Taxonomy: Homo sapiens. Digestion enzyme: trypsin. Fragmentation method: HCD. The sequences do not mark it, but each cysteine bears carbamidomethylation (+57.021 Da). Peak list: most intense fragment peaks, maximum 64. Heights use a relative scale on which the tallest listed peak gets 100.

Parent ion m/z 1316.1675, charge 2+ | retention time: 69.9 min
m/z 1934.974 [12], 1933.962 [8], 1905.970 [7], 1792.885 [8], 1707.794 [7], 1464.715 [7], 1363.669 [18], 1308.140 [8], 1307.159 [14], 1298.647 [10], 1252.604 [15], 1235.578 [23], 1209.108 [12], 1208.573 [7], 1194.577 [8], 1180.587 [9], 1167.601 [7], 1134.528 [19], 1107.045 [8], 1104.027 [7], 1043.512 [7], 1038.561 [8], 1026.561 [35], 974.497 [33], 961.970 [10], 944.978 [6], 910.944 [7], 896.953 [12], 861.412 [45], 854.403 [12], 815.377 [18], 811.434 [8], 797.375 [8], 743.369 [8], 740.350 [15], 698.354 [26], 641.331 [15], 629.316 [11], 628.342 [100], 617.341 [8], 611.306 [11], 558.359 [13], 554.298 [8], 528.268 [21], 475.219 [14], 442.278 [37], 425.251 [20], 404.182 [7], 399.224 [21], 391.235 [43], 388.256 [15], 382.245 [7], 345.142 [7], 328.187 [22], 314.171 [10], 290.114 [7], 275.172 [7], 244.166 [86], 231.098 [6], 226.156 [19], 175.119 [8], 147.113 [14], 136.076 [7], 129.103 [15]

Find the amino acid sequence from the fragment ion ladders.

Precursor record: m/z 1316.1675 | charge 2+ | neutral mass 2630.320 Da.

The y series goes from the C-terminus, and its starting value is water plus a proton (19.018):
y1 147.113: +128.095 = K
y2 244.166: +97.053 = P
y3 391.235: +147.069 = F
y4 554.298: +163.063 = Y
y5 641.331: +87.033 = S
y6 698.354: +57.023 = G
y7 811.434: +113.080 = L/I
y9 1038.561: +227.127 = a mass that would fit A + R, or L/I + N, or Q + V
y10 1167.601: +129.040 = E
Delta (MH+ - last y): 1463.73 = a stretch that the mass alone does not identify

b series, read from the N-terminus, starting from a proton (1.007):
b(n) 314.171: +313.164 = a stretch that the mass alone does not identify
b(n) 617.341: +303.170 = a mass that would fit F + R
b(n) 861.412: +244.071 = a mass that would fit D + E, or M(+15.99) + P
b(n) 974.497: +113.085 = L/I
b(n) 1134.528: +160.031 = C(+57.02)
b(n) 1235.578: +101.050 = T
b(n) 1363.669: +128.091 = K
b(n) 1464.715: +101.046 = T
b(n) 1707.794: +243.079 = a mass that would fit D + Q, or E + N
b(n) 1933.962: +226.168 = possibly L/I + L/I

b 1707.794 plus y 1038.561 differs from the neutral mass plus two protons by 114.02 = N
b 1707.794 plus y 811.434 differs from the neutral mass plus two protons by 113.11 = L/I

From these steps alone: <gap 313.164><gap 303.170><gap 244.071>LCTKTENLLGSYFPK. L is written for L/I.

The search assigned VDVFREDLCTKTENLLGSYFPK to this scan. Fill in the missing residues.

The gap of 313.164 is VDV, calculated 313.164.
The gap of 303.170 is FR, calculated 303.170.
The gap of 244.071 is ED, calculated 244.070.
Its calculated mass is 2630.305 Da, and the precursor gives 2630.320.

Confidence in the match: 0.99
Peak labels: 129.103: y1-H2O; 136.076: imm(Y); 147.113: y1; 226.156: y2-H2O; 231.098: internal TE; 244.166: y2; 314.171: b3; 345.142: internal TEN; 391.235: y3; 554.298: y4; 617.341: b5; 641.331: y5; 698.354: y6; 797.375: b13^2; 811.434: y7; 854.403: b14^2; 861.412: b7; 910.944: b15^2; 974.497: b8; 1038.561: y9; 1134.528: b9; 1167.601: y10; 1194.577: b20^2; 1209.108: y20^2; 1235.578: b10; 1307.159: prec-H2O^2; 1363.669: b11; 1464.715: b12; 1707.794: b14; 1905.970: a16; 1933.962: b16; 1934.974: b16+i